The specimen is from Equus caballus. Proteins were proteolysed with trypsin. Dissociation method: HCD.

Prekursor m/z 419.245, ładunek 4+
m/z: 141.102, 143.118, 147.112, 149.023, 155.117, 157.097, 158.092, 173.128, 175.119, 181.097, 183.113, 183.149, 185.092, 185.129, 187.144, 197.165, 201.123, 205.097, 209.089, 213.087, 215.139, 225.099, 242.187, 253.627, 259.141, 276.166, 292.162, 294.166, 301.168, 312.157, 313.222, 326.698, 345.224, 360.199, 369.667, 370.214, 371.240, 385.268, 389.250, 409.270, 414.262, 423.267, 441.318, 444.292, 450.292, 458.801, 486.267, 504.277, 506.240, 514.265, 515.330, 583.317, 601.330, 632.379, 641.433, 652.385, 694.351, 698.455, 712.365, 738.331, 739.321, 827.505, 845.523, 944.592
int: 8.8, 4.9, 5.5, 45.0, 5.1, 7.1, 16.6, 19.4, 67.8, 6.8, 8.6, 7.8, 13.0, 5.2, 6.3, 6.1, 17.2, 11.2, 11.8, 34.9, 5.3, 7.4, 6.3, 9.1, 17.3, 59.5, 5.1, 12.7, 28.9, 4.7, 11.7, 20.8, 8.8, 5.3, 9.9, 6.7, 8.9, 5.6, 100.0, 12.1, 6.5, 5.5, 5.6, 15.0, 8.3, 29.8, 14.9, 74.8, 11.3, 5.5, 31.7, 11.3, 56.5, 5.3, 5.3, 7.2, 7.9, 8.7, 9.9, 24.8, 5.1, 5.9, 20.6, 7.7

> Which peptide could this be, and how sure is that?
KALKTVFGVEPDLTR (0.99)

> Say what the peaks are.
y(1) = 175.119; y(2) = 276.166; y(3) = 389.250; y(4) = 504.277; y(5) = 601.330; y(5)²⁺ = 301.168; b(3) = 313.222; b(4) = 441.318; b(6) = 641.433; b(8) = 845.523; b(8)²⁺ = 423.267; b(9) = 944.592; y(1)-NH3 = 158.092; y(2)-NH3 = 259.141; y(3)-H2O = 371.240; y(4)-H2O = 486.267; y(5)-H2O = 583.317; y(5)-H2O²⁺ = 292.162; y(6)-H2O = 712.365; b(2)-NH3 = 183.113; b(8)-H2O = 827.505; b(8)-H2O²⁺ = 414.262; internal GV = 157.097; internal TV-CO = 173.128; internal PD-CO = 185.092; internal AL = 185.129; internal LT-CO = 187.144; internal TV = 201.123; internal FG = 205.097; internal PD = 213.087; internal LT = 215.139; internal LK = 242.187